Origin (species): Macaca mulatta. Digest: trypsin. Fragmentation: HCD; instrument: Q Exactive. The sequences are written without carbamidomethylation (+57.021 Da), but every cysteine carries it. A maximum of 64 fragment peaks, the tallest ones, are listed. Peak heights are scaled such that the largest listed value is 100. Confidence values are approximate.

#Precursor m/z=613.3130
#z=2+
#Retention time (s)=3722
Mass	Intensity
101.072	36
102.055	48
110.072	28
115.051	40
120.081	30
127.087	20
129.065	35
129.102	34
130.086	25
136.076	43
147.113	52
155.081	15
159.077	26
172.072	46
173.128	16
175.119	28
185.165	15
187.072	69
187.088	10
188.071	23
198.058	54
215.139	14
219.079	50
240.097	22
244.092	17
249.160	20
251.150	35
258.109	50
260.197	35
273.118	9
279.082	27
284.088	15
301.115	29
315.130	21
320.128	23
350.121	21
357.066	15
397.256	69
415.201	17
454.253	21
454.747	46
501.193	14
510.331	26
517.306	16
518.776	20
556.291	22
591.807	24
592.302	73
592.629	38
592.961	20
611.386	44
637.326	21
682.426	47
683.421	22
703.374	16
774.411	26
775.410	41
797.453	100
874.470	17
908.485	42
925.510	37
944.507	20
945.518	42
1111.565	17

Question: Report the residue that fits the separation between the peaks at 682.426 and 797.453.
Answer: The separation is 115.027, consistent with aspartate (D) at residue mass 115.027.

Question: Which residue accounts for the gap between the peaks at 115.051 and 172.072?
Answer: Observed difference: 57.021. Matching residue: glycine (G). Residue mass: 57.021.

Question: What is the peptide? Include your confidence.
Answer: [Carbamyl]-AGEQDATIHLK
Confidence: 85%

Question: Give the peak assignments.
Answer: 147.113 is y1, 260.197 is y2, 397.256 is y3, 611.386 is y5, 682.426 is y6, 797.453 is y7, 925.510 is y8, 1111.565 is y10, 556.291 is y10(2+), 115.051 is b1, 172.072 is b2, 301.115 is b3, 129.102 is y1-18, 130.086 is y1-17, 908.485 is y8-17, 454.253 is y8-18(2+), 454.747 is y8-17(2+), 518.776 is y9-18(2+), 273.118 is a3, 315.130 is int(GEQ), 101.072 is Imm-Q, 102.055 is Imm-E, 110.072 is Imm-H

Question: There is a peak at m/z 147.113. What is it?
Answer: Peak m/z 147.113 -> y1: the last residue (K), charge 1+.

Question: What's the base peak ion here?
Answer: That's y7 at m/z 797.453, in other words the last 7 residues (DATIHLK), charge 1+.